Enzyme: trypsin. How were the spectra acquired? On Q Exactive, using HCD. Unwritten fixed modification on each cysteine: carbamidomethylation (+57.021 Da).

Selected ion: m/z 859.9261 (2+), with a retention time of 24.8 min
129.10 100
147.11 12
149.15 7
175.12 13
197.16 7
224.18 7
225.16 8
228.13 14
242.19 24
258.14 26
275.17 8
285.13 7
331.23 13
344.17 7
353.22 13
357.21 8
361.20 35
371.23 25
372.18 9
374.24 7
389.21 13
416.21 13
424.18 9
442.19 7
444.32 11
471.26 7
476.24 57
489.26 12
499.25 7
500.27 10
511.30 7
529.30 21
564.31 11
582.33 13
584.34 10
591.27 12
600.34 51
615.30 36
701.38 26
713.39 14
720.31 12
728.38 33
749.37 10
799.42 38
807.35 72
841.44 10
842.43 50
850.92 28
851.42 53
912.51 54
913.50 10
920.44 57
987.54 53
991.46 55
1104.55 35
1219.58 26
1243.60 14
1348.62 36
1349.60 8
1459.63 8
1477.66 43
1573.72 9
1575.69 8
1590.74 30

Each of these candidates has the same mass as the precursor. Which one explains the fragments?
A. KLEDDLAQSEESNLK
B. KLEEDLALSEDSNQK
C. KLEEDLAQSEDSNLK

Selected: B, KLEEDLALSEDSNQK.

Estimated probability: 99%
Peak labels: 147.11 (y1); 275.17 (y2); 389.21 (y3); 476.24 (y4); 591.27 (y5); 720.31 (y6); 807.35 (y7); 920.44 (y8); 991.46 (y9); 1104.55 (y10); 1219.58 (y11); 1348.62 (y12); 1477.66 (y13); 1590.74 (y14); 242.19 (b2); 371.23 (b3); 500.27 (b4); 615.30 (b5); 728.38 (b6); 799.42 (b7); 912.51 (b8); 1243.60 (b11); 129.10 (y1-H2O); 258.14 (y2-NH3); 372.18 (y3-NH3); 1573.72 (y14-NH3); 224.18 (b2-H2O); 225.16 (b2-NH3); 353.22 (b3-H2O); 850.92 (prec-H2O 2+); 851.42 (prec-NH3 2+)